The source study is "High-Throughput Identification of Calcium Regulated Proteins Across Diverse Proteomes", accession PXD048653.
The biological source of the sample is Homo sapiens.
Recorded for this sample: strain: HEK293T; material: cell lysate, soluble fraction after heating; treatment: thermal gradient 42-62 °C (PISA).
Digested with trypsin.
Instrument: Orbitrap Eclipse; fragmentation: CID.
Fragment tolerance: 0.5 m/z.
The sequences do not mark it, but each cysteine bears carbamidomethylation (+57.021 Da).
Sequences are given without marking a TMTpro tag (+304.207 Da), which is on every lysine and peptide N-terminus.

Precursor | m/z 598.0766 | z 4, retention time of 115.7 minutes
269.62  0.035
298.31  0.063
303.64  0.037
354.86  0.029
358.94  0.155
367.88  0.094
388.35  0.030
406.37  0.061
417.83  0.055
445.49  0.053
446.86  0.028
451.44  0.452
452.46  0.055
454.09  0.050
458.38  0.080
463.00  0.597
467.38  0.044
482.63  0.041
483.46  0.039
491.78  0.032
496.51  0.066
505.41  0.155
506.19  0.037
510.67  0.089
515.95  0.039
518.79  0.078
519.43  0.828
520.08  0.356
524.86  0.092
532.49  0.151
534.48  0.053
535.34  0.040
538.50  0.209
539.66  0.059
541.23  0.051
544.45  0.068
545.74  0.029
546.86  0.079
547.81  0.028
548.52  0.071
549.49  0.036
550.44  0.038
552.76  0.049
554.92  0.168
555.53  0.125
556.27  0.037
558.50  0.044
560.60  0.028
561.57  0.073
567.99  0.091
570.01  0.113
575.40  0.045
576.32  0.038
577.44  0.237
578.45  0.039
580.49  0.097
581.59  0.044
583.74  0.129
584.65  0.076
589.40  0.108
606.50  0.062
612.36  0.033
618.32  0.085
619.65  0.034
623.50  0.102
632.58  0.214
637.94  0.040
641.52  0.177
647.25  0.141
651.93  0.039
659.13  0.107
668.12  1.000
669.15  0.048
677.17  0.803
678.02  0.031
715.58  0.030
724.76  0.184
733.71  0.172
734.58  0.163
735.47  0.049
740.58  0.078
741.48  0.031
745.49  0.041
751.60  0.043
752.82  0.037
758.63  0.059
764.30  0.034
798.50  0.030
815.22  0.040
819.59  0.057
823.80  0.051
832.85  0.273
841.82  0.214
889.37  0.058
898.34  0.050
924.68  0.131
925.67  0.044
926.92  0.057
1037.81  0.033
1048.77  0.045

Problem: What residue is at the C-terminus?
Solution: That is lysine (K).

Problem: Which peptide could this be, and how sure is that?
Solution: TLSQW(+3.99)IAENQDSLGSK
How sure: probable
Lower-ranked matches: none found

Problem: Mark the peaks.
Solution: 367.88: b(4) 2+, 406.37: b(1), 451.44: y(1), 452.46: y(1) isotope, 463.00: b(5) 2+, 519.43: b(2), 520.08: y(7) 2+, 538.50: y(2), 539.66: y(2) isotope, 554.92: b(7) 2+, 567.99: y(8)-H2O 2+, 606.50: b(3), 632.58: y(9)-H2O 2+, 641.52: y(9) 2+, 677.17: y(10) 2+, 733.71: y(11) 2+, 841.82: b(12) 2+, 924.68: b(5), 925.67: b(5) isotope, 1037.81: b(6)

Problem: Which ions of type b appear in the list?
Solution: b1, b2, b3, b4, b5, b6, b7 and b12.